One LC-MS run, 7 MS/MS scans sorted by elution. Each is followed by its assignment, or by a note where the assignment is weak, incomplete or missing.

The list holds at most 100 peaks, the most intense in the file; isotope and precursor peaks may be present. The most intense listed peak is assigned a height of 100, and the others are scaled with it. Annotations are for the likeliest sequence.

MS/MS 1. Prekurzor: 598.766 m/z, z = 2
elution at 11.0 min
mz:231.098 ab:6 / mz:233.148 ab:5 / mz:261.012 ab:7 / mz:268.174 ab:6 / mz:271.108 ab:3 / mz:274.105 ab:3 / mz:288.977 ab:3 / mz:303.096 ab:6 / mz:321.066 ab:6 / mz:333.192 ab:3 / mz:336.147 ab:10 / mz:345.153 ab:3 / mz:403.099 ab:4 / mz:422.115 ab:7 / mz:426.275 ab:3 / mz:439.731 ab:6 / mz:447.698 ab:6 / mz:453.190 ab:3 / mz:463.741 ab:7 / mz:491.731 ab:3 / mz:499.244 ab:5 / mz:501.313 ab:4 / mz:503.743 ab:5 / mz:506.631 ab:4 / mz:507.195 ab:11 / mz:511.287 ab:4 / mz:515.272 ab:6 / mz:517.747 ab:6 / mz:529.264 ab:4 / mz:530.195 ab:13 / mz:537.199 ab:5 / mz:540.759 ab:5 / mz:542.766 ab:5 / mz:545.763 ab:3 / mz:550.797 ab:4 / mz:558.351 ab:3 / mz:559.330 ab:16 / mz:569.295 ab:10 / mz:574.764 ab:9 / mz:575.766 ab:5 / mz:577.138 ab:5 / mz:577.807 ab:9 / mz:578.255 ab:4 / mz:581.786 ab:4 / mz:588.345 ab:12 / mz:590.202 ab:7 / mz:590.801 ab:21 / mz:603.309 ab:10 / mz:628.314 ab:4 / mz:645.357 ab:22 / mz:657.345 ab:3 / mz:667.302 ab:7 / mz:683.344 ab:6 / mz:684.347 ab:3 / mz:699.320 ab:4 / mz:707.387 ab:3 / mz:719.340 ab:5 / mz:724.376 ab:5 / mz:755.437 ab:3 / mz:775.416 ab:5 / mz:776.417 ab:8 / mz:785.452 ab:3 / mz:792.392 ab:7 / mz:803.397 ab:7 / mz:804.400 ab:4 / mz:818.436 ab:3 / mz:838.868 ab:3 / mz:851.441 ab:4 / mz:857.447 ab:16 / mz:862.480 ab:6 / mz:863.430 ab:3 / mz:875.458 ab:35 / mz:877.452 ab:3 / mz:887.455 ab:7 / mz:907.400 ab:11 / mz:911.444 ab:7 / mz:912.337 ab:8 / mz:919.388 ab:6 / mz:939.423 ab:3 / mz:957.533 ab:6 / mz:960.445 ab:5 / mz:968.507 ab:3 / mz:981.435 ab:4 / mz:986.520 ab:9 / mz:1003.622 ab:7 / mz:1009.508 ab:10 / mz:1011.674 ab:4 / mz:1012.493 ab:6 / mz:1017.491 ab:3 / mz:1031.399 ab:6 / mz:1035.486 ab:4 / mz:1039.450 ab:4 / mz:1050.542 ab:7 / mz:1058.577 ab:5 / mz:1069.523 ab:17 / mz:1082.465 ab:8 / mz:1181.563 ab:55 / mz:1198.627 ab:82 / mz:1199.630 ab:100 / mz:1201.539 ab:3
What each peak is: no assignments
Candidates: no reliable match
Observed mass: 1195.517 Da

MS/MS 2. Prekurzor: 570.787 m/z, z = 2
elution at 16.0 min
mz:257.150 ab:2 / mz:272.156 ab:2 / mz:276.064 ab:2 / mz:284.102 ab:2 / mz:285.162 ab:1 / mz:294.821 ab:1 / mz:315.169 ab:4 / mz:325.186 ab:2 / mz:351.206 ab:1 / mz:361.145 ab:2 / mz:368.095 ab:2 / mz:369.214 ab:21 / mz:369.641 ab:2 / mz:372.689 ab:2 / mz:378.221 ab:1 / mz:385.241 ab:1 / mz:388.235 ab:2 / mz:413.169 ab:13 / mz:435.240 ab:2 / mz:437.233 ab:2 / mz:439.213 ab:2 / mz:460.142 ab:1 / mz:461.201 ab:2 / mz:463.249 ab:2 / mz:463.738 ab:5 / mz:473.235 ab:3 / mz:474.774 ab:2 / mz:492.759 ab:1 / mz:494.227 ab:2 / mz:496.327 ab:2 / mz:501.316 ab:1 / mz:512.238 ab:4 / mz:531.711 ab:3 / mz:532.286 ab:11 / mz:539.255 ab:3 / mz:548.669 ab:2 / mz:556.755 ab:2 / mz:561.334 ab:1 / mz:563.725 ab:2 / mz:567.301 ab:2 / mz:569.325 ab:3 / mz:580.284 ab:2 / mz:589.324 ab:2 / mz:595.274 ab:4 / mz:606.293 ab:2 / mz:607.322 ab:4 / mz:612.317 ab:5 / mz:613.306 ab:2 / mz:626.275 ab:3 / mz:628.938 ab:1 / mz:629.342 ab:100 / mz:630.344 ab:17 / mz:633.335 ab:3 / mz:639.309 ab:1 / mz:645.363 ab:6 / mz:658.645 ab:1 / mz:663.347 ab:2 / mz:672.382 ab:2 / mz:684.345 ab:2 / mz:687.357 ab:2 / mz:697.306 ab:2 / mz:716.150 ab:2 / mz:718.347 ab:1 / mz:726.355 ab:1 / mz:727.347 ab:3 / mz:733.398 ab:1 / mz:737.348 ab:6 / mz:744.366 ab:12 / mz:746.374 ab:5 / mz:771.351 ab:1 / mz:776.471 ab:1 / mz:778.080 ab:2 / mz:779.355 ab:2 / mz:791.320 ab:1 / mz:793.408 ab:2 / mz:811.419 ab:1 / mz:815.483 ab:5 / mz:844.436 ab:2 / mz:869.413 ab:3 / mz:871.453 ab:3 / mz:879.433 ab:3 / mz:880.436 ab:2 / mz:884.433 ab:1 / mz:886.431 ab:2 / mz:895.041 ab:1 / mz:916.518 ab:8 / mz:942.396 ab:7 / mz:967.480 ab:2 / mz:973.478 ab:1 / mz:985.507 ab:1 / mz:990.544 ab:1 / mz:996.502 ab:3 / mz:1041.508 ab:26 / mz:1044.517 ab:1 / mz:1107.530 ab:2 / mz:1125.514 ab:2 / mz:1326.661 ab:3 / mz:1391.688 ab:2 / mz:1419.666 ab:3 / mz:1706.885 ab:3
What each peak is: 435.240 y3 +YPR, 532.286 y4 +P, 629.342 y5 +P, 315.169 y5++, 744.366 y6 +D, 372.689 y6++, 463.738 y8++ +T(-18.01)V, 1041.508 y9 +D, 512.238 b5, 869.413 b8 +PPY, 612.317 y5-NH3, 726.355 y6-H2O, 727.347 y6-NH3, 494.227 b5-H2O, 413.169 internal DT(-18.01)VD, 630.344 y5 isotope
Candidates: {"VDT(-18.01)VDPPYPR": "likely", "VD(-18.01)TVDPPYPR": "long shot"}
Localization is not certain.
Protein's organism: Homo sapiens
Observed mass: 1139.559 Da

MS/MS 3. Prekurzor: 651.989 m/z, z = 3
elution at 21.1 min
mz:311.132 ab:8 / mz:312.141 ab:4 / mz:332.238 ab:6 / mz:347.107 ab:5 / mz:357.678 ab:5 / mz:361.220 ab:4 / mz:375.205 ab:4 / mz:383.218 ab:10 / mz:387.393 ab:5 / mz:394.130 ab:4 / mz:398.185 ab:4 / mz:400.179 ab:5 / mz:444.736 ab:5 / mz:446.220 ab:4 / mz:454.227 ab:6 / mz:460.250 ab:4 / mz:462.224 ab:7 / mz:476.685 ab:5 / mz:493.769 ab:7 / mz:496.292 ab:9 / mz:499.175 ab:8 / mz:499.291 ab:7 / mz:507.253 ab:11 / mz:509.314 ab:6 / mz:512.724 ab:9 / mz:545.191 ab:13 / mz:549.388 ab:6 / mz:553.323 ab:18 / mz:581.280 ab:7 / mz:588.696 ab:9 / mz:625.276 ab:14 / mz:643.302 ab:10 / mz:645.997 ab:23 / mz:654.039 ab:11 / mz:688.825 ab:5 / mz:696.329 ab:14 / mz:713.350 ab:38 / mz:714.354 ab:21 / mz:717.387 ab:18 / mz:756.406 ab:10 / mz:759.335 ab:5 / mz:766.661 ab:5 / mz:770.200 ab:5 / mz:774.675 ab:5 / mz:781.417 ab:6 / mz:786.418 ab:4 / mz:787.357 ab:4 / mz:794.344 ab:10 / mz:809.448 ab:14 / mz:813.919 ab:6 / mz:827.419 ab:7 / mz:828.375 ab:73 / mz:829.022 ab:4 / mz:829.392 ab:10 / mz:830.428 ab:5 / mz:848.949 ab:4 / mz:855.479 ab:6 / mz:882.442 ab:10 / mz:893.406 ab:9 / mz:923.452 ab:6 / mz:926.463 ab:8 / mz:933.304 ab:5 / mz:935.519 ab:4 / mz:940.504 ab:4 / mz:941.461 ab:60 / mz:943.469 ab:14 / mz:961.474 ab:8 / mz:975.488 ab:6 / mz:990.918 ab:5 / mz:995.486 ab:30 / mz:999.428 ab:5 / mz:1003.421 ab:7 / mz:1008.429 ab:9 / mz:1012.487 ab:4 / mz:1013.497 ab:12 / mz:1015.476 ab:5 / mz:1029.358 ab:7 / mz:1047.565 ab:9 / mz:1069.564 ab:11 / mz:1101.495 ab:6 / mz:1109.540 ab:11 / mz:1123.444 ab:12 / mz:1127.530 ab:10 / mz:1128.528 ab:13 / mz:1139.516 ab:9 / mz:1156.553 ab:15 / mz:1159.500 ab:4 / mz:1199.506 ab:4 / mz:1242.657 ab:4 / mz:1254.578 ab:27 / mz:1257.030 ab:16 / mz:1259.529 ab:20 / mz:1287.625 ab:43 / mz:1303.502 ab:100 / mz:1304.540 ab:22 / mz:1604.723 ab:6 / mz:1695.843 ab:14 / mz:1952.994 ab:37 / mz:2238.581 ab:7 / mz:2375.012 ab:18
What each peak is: 383.218 y3 +HAR, 496.292 y4 +I, 553.323 y5 +G, 713.350 y6 +C(+57.02), 828.375 y7 +D, 941.461 y8 +I, 1127.530 y9 +W, 848.949 y15++, 400.179 b4, 643.302 b6 +KN(+0.98), 357.678 b7++ +A, 827.419 b8 +I, 1013.497 b9 +W, 507.253 b9++, 923.452 y8-H2O, 462.224 y8-H2O++, 1109.540 y9-H2O, 311.132 b3-H2O, 696.329 b7-H2O, 995.486 b9-H2O, 645.997 prec-H2O+++, 714.354 y6 isotope, 1128.528 y9 isotope
Candidates: {"EQAAKN(+0.98)AIWIDC(+57.02)GIHAR": "near certain"}
Modifications: deamidation on N6 and carbamidomethylation on C12
Protein's organism: Homo sapiens
Observed mass: 1952.945 Da

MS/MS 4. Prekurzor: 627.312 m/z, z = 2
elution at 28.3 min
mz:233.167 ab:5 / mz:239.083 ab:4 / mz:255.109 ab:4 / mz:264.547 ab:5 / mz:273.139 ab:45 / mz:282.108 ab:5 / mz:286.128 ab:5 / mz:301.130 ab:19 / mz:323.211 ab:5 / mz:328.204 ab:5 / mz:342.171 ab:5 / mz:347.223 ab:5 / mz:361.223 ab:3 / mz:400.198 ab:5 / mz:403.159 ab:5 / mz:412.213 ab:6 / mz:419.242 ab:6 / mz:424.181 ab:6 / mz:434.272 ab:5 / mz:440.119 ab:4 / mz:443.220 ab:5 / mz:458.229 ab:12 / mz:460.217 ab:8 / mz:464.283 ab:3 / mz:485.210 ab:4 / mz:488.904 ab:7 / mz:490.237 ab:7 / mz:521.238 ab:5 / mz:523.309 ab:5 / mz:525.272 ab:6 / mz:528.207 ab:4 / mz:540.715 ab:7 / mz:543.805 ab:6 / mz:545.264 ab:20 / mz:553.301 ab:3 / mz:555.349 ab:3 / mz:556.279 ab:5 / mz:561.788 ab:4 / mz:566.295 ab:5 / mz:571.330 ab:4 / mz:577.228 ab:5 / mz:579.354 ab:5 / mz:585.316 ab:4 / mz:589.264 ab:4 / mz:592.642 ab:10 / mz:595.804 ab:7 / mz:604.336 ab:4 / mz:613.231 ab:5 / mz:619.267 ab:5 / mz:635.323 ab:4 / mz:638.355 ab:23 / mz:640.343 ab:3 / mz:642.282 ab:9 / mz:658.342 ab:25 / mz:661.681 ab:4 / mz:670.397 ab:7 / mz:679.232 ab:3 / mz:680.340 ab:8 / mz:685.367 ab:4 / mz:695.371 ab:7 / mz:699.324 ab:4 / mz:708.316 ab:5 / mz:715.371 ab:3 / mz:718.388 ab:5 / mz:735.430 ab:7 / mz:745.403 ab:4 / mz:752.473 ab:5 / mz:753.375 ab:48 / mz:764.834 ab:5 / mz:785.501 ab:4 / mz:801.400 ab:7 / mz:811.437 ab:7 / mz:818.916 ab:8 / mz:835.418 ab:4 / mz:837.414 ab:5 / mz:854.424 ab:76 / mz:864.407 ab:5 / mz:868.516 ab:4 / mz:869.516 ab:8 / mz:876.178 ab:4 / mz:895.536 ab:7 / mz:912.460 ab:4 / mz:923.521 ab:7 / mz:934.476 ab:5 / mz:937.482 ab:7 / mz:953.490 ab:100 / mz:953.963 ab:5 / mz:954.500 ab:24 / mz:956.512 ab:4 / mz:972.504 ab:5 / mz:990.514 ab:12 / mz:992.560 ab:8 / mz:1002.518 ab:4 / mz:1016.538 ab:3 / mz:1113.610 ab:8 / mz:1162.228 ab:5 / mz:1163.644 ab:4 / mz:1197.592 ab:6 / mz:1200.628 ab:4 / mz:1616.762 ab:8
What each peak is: 347.223 y3 +SLK, 638.355 y6 +GFS, 753.375 y7 +D, 854.424 y8 +T, 953.490 y9 +V, 301.130 b2 +(+57.02)-GW, 400.198 b3 +V, 837.414 y8-NH3, 561.788 y10-NH3++, 273.139 a2, 954.500 y9 isotope
Candidates: {"(+57.02)-GWVTDGFSSLK": "likely"}
Observed mass: 1252.609 Da

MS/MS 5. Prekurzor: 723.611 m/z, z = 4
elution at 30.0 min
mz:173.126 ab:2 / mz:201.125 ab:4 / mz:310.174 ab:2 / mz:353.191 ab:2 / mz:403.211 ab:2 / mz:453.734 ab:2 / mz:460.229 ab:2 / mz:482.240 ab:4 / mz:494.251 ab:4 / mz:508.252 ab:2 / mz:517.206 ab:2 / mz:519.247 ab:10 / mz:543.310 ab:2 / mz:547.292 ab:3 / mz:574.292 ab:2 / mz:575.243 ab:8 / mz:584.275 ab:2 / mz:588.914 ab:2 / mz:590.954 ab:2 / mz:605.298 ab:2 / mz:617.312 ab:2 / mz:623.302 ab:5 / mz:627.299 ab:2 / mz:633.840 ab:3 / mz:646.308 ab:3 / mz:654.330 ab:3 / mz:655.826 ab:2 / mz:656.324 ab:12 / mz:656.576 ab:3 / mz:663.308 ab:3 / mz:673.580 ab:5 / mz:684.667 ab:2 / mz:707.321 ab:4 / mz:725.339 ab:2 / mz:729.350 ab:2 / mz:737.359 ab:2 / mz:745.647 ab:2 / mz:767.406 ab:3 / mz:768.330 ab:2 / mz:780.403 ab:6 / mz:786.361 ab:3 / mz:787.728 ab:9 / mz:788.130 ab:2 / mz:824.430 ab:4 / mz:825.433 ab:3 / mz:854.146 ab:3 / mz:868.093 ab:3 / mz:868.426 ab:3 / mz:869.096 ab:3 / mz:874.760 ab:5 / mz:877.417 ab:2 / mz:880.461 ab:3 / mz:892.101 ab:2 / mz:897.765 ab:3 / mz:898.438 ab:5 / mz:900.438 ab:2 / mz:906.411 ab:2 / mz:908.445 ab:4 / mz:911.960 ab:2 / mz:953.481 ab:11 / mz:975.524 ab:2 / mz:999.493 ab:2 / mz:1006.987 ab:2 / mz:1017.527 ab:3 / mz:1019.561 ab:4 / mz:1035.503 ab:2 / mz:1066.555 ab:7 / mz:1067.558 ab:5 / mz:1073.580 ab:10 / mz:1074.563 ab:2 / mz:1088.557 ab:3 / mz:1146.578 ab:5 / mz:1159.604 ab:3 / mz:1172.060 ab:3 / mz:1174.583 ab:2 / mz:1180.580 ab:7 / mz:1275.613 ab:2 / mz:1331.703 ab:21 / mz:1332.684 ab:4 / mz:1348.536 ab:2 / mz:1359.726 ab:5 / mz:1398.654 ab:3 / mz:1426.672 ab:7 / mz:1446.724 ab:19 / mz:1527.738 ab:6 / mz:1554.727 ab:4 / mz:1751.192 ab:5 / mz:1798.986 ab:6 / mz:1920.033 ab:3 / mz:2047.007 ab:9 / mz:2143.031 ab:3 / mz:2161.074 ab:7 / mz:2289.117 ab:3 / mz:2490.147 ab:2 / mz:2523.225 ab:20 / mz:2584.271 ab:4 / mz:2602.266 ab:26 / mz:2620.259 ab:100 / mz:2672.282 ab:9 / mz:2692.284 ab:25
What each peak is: 654.330 y5, 767.406 y6 +L, 824.430 y7 +G, 953.481 y8 +E, 1066.555 y9 +L, 1331.703 y11 +HQ, 1446.724 y12 +N(+0.98), 780.403 y13++ +L, 2161.074 y18, 2289.117 y19 +Q, 1180.580 y20++ +A, 2523.225 y21 +Y, 2620.259 y22 +P, 655.826 y22++++, 897.765 y23+++ +A, 673.580 y23++++, 201.125 b2 +SL, 900.438 y15-NH3++, 2143.031 y18-H2O, 1172.060 y20-NH3++, 2602.266 y22-H2O, 173.126 a2, 508.252 internal HQLE, 825.433 y7 isotope, 1067.558 y9 isotope
Candidates: {"SLAPYAQDTQEKLN(+0.98)HQLEGLTFQMK": "likely", "SLAPYAQDTQEKLNHQ(+0.98)LEGLTFQMK": "long shot"}
Localization is not certain.
Protein's organism: Homo sapiens
Observed mass: 2890.415 Da

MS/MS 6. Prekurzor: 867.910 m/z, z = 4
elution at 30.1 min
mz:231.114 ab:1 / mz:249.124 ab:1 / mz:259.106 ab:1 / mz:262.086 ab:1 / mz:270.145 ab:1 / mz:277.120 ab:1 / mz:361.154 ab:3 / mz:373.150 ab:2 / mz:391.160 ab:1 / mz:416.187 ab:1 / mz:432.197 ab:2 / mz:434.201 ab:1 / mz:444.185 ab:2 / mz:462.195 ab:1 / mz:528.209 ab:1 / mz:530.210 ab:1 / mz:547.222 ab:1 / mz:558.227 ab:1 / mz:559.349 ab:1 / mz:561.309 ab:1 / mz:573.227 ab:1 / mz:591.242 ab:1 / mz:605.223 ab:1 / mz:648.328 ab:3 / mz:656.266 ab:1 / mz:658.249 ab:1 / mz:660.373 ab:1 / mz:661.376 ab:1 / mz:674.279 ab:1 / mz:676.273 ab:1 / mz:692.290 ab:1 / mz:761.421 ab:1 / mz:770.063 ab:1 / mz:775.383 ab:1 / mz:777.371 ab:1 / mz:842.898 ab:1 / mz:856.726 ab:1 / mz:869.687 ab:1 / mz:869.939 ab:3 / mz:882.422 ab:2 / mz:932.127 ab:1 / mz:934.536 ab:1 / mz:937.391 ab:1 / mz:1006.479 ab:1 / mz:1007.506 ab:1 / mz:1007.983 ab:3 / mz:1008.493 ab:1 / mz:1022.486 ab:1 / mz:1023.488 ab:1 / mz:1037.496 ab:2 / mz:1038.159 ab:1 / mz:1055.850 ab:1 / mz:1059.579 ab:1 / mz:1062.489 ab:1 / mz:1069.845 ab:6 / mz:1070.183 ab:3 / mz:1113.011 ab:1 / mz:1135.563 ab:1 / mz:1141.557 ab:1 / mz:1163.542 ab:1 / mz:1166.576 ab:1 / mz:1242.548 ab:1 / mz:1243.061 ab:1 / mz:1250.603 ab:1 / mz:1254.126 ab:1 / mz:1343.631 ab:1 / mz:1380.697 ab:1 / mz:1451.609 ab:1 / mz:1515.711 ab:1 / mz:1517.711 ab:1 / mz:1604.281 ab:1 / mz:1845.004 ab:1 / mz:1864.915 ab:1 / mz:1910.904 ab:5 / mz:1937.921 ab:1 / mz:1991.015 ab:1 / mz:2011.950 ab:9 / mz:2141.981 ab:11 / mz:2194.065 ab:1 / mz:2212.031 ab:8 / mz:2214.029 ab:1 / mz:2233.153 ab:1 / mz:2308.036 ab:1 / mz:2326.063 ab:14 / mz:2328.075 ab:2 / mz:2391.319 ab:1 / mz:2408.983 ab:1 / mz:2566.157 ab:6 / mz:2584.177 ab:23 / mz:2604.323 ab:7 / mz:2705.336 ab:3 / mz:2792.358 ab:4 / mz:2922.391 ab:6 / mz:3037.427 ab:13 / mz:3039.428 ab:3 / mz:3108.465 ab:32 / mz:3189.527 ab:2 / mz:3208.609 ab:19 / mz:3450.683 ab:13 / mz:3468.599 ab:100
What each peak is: 559.349 y5, 2922.391 y25, 3037.427 y26 +D, 3108.465 y27 +A, 1604.281 y28++ +V, 1069.845 y28+++, 262.086 b2 +TC(+57.02), 361.154 b3 +V, 432.197 b4 +A, 547.222 b5 +D, 676.273 b6 +E, 3189.527 y28-H2O, 658.249 b6-H2O, 3468.599 prec, 1070.183 y28+++ isotope
Candidates: {"TC(+57.02)VADESAENC(+57.02)DKSLH(+57.02)TLFGDKLC(+57.02)TVATLR": "long shot", "TC(+57.02)VADESAENC(+57.02)DKSLHTLFGDK(+57.02)LC(+57.02)TVATLR": "long shot", "TC(+57.02)VADESAENC(+57.02)DK(+57.02)SLHTLFGDKLC(+57.02)TVATLR": "long shot"}
Localization is not certain.
Observed mass: 3467.611 Da

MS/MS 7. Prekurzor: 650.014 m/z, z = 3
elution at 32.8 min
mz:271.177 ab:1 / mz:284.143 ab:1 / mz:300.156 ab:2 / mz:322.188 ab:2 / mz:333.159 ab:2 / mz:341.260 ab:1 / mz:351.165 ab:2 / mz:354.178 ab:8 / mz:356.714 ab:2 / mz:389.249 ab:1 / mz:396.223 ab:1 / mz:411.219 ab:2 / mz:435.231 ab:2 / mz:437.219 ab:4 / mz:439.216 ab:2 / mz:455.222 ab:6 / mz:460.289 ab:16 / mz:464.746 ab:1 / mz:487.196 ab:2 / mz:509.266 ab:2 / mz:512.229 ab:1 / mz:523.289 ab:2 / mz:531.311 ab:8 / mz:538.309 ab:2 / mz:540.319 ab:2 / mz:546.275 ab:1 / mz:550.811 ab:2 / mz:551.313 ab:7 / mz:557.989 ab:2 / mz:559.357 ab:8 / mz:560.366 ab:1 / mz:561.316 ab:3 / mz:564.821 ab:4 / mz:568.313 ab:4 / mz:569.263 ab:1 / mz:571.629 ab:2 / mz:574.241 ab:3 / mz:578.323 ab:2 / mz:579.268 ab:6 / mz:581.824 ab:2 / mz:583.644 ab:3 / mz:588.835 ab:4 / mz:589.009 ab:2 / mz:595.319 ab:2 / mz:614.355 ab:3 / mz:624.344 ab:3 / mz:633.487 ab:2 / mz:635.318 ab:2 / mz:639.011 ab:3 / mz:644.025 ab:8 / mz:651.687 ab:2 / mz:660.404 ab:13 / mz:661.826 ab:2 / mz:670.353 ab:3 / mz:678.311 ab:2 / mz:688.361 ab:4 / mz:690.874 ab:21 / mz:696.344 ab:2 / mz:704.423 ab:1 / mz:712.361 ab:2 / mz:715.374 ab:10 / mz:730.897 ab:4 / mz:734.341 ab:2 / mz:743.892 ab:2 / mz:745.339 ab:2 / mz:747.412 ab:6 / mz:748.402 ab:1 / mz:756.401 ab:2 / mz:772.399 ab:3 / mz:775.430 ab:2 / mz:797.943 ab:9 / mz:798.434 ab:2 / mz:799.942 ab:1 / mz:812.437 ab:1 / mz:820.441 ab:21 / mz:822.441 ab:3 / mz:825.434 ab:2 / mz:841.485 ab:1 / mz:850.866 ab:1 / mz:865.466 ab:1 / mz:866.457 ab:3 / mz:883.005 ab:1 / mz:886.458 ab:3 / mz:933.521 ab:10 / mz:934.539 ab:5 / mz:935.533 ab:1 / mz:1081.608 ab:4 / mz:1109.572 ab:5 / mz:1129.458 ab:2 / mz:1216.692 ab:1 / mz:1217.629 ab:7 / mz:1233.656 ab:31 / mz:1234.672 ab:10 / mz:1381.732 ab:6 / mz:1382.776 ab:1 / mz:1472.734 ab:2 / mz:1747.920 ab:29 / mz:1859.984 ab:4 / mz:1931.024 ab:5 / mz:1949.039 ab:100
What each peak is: 389.249 y3 +TLR, 460.289 y4 +A, 559.357 y5 +V, 660.404 y6 +T, 820.441 y7 +C(+57.02), 933.521 y8 +L, 531.311 y9++ +K, 588.835 y10++ +D, 1233.656 y11 +G, 690.874 y12++ +F, 747.412 y13++ +L, 797.943 y14++ +T, 1747.920 y15 +H(+15.99), 354.178 b3 +SLH(+15.99), 455.222 b4 +T, 568.313 b5 +L, 715.374 b6 +F, 772.399 b7 +G, 271.177 y2-NH3, 322.188 y6-NH3++, 865.466 y15-H2O++, 437.219 b4-H2O, 540.319 a5, 644.025 prec-H2O+++
Candidates: {"SLH(+15.99)TLFGDKLC(+57.02)TVATLR": "likely"}
Observed mass: 1947.020 Da

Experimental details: The origin of the sample is Homo sapiens. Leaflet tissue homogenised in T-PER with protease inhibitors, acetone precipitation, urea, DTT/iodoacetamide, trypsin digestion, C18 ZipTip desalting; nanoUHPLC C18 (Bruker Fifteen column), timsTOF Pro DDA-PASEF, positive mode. Enzyme used for proteolysis: trypsin.